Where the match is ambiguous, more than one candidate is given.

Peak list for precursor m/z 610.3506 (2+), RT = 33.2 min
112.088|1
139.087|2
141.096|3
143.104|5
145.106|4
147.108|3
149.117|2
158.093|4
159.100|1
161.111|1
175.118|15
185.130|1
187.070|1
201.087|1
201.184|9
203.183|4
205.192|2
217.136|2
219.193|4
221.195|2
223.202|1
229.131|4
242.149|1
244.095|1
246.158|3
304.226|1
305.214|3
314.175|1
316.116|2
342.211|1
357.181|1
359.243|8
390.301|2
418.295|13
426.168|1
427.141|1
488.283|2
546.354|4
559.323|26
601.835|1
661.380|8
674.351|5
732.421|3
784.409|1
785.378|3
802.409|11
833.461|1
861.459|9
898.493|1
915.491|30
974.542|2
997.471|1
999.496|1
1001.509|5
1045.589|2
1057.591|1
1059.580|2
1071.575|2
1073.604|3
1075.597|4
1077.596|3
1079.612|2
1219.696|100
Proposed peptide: (+304.21)-LQDAEIAR
ID confidence: near certain
Modifications: an iTRAQ 8-plex tag on the N-terminus
Monoisotopic mass: 1218.6875 Da
Error: -0.7 ppm
Share of listed intensity explained: 67%
Bond coverage: 7 of 7
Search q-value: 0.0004
Protein's organism: Homo sapiens
Identified fragments:
| m/z | ion |
|---|---|
| 112.09 | R-NH3 immonium |
| 158.09 | y1-NH3 |
| 175.12 | y1 |
| 229.13 | y2-NH3 |
| 246.16 | y2 |
| 305.21 | whole tag |
| 316.12 | internal-DAE |
| 342.21 | y3-NH3 |
| 359.24 | y3 |
| 390.30 | a1 |
| 418.30 | b1 |
| 488.28 | y4 |
| 546.35 | b2 |
| 559.32 | y5 |
| 601.84 | p-NH3++ |
| 661.38 | b3 |
| 674.35 | y6 |
| 732.42 | b4 |
| 784.41 | y7-H2O |
| 785.38 | y7-NH3 |
| 802.41 | y7 |
| 861.46 | b5 |
| 974.54 | b6 |
| 1045.59 | b7 |
| 1219.70 | p |

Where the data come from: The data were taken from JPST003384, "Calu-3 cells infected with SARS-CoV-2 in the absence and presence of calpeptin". Sample source (organism): Homo sapiens. Digestion enzyme: trypsin. Instrument: TripleTOF 5600.